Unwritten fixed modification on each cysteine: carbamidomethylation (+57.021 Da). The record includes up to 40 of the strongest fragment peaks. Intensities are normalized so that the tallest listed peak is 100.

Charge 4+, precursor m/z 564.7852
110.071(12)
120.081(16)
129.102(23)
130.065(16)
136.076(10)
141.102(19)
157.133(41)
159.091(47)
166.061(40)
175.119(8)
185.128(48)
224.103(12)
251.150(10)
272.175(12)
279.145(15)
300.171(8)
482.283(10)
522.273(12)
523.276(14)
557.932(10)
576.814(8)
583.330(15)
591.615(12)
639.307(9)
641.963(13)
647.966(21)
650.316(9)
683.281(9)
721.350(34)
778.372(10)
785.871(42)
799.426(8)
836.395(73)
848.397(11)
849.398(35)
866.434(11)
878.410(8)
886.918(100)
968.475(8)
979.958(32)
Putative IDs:
1) IAIWTTECENREAVTHIGR | 99%
Mods: only the fixed ones; Elemental formula: C96H154N30O31S; Calculated mass: 2255.1117 Da; Matched intensity: 62%; Species: Homo sapiens; Measured neutral mass: 2255.112 Da
Marked peaks: 110.07 (imm H), 157.13 (a2), 159.09 (imm W), 175.12 (y1), 185.13 (b2), 251.15 (internal HI), 272.18 (internal IW-CO), 300.17 (internal IW), 482.28 (y4), 557.93 (y14³⁺), 576.81 (y10²⁺), 583.33 (y5), 591.62 (y15³⁺), 721.35 (y12²⁺), 785.87 (y13²⁺), 836.40 (y14²⁺), 878.41 (y15-NH3²⁺), 886.92 (y15²⁺), 979.96 (y16²⁺)

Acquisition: Organism: Homo sapiens. Sample details: material: right atrium biopsy; clinical group: mitral valve regurgitation; fraction: 8. Proteolysis was carried out with trypsin. MS instrument: Q Exactive | fragmentation: HCD.